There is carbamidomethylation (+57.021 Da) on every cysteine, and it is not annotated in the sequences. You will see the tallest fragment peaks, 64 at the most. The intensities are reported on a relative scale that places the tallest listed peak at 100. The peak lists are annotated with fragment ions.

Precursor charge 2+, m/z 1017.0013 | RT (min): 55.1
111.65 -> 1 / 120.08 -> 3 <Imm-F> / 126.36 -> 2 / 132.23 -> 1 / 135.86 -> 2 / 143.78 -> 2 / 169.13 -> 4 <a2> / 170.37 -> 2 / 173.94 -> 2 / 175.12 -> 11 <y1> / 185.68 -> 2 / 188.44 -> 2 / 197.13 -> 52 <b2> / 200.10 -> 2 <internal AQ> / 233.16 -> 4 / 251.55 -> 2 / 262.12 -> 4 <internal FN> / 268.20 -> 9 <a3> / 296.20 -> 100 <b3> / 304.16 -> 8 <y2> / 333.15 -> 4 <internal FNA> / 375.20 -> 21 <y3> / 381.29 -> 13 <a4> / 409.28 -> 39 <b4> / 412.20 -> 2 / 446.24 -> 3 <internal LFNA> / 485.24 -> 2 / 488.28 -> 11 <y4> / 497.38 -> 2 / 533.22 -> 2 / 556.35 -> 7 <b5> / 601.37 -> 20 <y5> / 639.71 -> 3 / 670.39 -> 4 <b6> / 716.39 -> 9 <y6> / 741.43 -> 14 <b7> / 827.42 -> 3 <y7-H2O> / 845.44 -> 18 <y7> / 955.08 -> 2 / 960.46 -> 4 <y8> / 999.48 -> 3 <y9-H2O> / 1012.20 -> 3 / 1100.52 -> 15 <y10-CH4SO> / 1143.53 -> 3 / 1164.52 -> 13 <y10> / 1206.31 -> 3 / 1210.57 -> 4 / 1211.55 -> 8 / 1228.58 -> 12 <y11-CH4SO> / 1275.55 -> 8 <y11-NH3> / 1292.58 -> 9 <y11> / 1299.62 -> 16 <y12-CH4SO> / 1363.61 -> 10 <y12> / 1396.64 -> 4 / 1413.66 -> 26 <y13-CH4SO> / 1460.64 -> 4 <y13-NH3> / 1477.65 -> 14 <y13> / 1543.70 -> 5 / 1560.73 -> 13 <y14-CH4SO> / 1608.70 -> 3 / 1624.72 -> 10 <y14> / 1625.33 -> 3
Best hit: (+26.02)-LGVLFNAQM(+15.99)GDEDLLAER
Probability correct: 90%
Theoretical neutral mass: 2031.9935 Da; Mass error: -2.7 ppm; Matched intensity: 88%; Bond coverage: 15 of 17; Precursor neutral mass: 2031.988 Da; Residues the ladder does not order: L1-G2, M9-G10

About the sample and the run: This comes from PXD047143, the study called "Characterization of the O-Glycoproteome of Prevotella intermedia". Sample organism: Prevotella intermedia ATCC 25611 = DSM 20706. The protease here was trypsin. Which instrument? Orbitrap Fusion Lumos.